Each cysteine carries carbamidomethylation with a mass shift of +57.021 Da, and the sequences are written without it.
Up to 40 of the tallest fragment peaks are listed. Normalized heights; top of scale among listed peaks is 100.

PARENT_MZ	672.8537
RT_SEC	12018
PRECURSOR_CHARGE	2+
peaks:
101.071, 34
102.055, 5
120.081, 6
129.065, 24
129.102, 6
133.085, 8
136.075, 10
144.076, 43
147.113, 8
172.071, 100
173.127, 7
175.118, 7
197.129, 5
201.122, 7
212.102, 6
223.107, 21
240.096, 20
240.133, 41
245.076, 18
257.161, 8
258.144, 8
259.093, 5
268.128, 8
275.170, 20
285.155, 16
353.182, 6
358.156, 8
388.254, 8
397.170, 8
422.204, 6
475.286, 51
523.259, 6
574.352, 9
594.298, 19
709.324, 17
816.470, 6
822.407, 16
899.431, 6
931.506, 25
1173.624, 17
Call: (carb)-QLEDELVSLQK
Probability correct: 99%
Chemical formula: C57H97N15O22
Calculated mass: 1343.6933 Da
Matched intensity: 63%
Organism: Homo sapiens
Observed mass: 1343.693 Da
Order not fixed by the main ion series: D4-L6
Ion assignments:
  101.071 immonium Q
  102.055 immonium E
  129.102 y_1-H2O
  144.076 a_1
  147.113 y_1
  172.071 b_1
  173.127 internal-SL-CO
  201.122 internal-SL
  245.076 internal-ED
  257.161 a_2
  258.144 y_2-NH3
  268.128 b_2-NH3
  275.170 y_2
  285.155 b_2
  388.254 y_3
  397.170 b_3-NH3
  475.286 y_4
  574.352 y_5
  931.506 y_8
  1173.624 y_10

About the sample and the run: Sample: Homo sapiens. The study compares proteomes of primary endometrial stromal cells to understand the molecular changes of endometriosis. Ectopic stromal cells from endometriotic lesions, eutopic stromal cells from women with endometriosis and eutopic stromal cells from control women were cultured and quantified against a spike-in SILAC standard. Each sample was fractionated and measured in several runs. Sample conditions: material: eutopic endometrial stromal cells; method: SILAC spike-in standard, Q Exactive LC-MS/MS. The proteins had been digested by trypsin. Tandem mass spectra were obtained by HCD.